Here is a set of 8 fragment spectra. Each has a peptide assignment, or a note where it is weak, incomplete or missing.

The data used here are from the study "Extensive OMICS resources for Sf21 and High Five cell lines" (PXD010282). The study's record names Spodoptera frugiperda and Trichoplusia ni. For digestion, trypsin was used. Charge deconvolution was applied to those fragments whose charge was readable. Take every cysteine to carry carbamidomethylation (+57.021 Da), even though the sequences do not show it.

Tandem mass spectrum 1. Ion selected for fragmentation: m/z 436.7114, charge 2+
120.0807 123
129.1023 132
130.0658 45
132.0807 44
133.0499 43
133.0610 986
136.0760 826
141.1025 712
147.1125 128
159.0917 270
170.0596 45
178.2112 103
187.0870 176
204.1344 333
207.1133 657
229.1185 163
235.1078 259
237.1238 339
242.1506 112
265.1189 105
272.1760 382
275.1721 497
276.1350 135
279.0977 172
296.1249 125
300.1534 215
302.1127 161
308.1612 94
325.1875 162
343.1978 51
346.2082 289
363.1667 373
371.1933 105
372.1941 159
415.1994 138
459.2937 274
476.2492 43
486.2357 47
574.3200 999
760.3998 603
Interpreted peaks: immonium F 120.0807 | y1 133.0610 | immonium Y 136.0760 | a2 207.1133 | b2 235.1078 | y2-NH3 279.0977 | y2 296.1249 | internal-QLT-H2O 325.1875 | internal-QLT 343.1978 | b3 363.1667 | b4 476.2492
Candidate: SFQLTYN [medium, 75%] / none of these [very low, 25%]

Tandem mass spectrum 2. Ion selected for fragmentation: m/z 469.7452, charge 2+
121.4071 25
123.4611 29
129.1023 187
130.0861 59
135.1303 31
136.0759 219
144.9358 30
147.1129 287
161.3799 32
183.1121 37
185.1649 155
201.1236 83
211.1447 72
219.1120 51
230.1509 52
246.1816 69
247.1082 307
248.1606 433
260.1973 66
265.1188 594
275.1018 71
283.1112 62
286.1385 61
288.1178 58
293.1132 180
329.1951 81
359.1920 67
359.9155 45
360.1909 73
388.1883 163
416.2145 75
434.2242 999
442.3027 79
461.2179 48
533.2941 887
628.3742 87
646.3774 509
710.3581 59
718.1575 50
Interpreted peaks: y1-H2O 129.1023 | y1-NH3 130.0861 | immonium Y 136.0759 | y1 147.1129 | y2-H2O 230.1509 | y2 248.1606 | a2 265.1188 | b2-H2O 275.1018 | internal-VGE 286.1385 | internal-GET 288.1178 | b2 293.1132 | y3-H2O 359.1920 | b3-H2O 388.1883 | y4-H2O 416.2145 | y4 434.2242 | y5 533.2941 | y6 646.3774
Candidate: EYLVGETK [fairly high, 90%]
Modifications: none | Calculated monoisotopic mass: 937.4757 Da | Mass error: +0.2 ppm | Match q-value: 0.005 | From protein: DNA topoisomerase 2-binding protein 1 (LOC113492968, A0A7E5VE29) | Protein's organism: Trichoplusia ni

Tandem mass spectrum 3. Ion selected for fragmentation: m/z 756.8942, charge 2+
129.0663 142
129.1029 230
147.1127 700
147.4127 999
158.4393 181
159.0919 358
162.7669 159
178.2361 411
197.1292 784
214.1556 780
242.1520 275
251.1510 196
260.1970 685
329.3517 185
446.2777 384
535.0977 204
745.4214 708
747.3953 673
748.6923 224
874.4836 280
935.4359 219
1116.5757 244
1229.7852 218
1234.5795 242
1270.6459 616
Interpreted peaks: no ion series assigned
Candidate: no confident match

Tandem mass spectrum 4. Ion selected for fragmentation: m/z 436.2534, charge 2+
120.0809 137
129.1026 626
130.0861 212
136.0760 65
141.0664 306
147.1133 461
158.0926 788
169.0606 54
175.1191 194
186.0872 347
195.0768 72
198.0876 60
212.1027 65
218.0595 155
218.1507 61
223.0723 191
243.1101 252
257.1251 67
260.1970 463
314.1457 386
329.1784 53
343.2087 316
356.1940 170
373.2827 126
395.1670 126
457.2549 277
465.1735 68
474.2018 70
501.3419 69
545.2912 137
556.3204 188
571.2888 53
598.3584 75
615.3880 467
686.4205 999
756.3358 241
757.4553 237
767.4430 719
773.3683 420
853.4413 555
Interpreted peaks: y1-H2O 129.1026 | y1-NH3 130.0861 | y1 147.1133 | a2 158.0926 | b2-NH3 169.0606 | b2 186.0872 | internal-NQ 243.1101 | b3 257.1251 | y2 260.1970 | internal-ANQ 314.1457 | internal-NQI 356.1940 | y3 373.2827 | y4 501.3419 | y5-NH3 598.3584 | y5 615.3880 | y6 686.4205 | y7 757.4553
Candidate: NAANQILK [high, 99%]
Modifications: none | Calculated monoisotopic mass: 870.4923 Da | Mass error: -0.1 ppm | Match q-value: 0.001

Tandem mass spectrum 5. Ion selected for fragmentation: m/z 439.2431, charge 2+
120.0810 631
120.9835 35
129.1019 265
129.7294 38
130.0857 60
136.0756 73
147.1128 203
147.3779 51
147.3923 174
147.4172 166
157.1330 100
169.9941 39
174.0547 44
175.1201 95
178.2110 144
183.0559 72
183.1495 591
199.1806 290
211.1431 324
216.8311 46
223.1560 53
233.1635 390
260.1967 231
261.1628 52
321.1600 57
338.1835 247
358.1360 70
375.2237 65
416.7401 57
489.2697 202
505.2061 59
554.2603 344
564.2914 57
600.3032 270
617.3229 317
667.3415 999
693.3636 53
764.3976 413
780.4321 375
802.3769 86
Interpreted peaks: immonium F 120.0810 | y1-H2O 129.1019 | y1-NH3 130.0857 | y1 147.1128 | a2 233.1635 | y2 260.1967 | b2 261.1628 | internal-QND 358.1360 | y3 375.2237 | y4 489.2697 | internal-FQND 505.2061 | y5-NH3 600.3032 | y5 617.3229 | y6 764.3976
Candidate: LFQNDLK [high, 98%]
Modifications: none | Calculated monoisotopic mass: 876.4705 Da | Mass error: +1.3 ppm | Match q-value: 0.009

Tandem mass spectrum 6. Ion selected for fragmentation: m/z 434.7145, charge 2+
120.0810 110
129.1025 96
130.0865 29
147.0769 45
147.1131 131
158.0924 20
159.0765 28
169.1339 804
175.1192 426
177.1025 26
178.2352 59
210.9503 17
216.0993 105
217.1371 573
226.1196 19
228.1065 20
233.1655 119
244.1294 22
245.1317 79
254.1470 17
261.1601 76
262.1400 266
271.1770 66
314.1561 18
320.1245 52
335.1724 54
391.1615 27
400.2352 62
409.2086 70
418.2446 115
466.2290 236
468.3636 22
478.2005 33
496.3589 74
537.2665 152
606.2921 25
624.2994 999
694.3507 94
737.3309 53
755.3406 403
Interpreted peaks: immonium F 120.0810 | y1-H2O 129.1025 | y1-NH3 130.0865 | y1 147.1131 | internal-SA 159.0765 | internal-SAG 216.0993 | a2 217.1371 | y2-H2O 244.1294 | b2 245.1317 | y2 262.1400 | b3-H2O 314.1561 | internal-GFD 320.1245 | internal-AGFD 391.1615 | y3 409.2086 | y4 466.2290 | y5 537.2665 | y6-H2O 606.2921 | y6 624.2994 | y7-H2O 737.3309 | y7 755.3406
Candidate: LMSAGFDK [high, 99%]
Modifications: none | Calculated monoisotopic mass: 867.4160 Da | Mass error: -1.8 ppm | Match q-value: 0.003 | From protein: A-kinase anchor protein 1, mitochondrial (LOC113506974, A0A7E5WYR7) | Protein's organism: Trichoplusia ni

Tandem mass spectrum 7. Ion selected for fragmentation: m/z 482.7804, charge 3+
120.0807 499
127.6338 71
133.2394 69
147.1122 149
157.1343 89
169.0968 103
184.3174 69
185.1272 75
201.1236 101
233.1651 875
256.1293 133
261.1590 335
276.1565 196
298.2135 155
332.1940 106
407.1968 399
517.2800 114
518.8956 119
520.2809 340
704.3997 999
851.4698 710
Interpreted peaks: no ion series assigned
Candidate: no peptide assigned

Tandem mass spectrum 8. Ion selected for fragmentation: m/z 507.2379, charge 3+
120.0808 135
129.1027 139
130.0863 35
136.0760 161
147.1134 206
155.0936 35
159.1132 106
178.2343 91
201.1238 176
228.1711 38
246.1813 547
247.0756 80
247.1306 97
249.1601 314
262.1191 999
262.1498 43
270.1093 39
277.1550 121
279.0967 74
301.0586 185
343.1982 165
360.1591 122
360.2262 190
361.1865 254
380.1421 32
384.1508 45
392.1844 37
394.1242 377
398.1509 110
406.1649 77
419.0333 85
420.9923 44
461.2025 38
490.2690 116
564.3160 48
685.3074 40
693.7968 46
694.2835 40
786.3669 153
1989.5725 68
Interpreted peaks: no ion series assigned
Candidate: unassigned